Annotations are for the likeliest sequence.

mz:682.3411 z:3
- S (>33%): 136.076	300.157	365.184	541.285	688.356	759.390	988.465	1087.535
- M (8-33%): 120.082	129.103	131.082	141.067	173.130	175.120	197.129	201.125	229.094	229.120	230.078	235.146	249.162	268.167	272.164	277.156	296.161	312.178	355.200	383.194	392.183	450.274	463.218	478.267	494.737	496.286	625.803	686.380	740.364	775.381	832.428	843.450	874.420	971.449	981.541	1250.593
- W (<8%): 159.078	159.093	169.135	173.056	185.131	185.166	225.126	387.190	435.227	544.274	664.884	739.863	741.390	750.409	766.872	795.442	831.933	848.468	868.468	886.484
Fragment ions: 175.120 y1 +R; 312.178 y2 +H; 541.285 y5 +GTA; 688.356 y6 +F; 759.390 y7 +A; 874.420 y8 +D; 988.465 y9 +N; 494.737 y9²⁺; 1087.535 y10 +V; 544.274 y10²⁺; 1250.593 y11 +Y; 625.803 y11²⁺; 739.863 y13²⁺ +DL; 775.381 y14²⁺ +A; 225.126 b2 +(-18.01)-EL; 296.161 b3 +A; 383.194 b4 +S; 496.286 b5 +L; 741.390 y7-H2O; 971.449 y9-NH3; 766.872 y14-NH3²⁺; 365.184 b4-H2O; 478.267 b5-H2O; 197.129 a2; 268.167 a3; 355.200 a4; 131.082 internal-AS-CO; 141.067 internal-AS-H2O; 159.078 internal-AS; 173.130 internal-SL-CO; 185.131 internal-LA; 201.125 internal-SL; 229.120 internal-DL; 230.078 internal-ND; 249.162 internal-LY-CO; 272.164 internal-LAS; 277.156 internal-LY; 300.157 internal-LAD; 387.190 internal-SLAD; 392.183 internal-DLY; 463.218 internal-ADLY; 120.082 immonium F; 136.076 immonium Y; 740.364 y13²⁺ M+1
Sequence: (-18.01)-ELASLADLYVNDAFGTAHR
P(correct): 75%
Runners-up: none in contention

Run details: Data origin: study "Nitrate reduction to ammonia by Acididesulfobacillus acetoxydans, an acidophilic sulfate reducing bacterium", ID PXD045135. The sample was obtained from Acididesulfobacillus acetoxydans. Conditions of this sample: strain: DSM 29876; material: cells; medium: anoxic basal medium with glycerol and yeast extract; time: mid-exponential phase; treatment: sulfate as electron acceptor (20 mM sulfate). Enzyme used for proteolysis: trypsin. Instrument used: Orbitrap Exploris 480. Fragmentation used: HCD.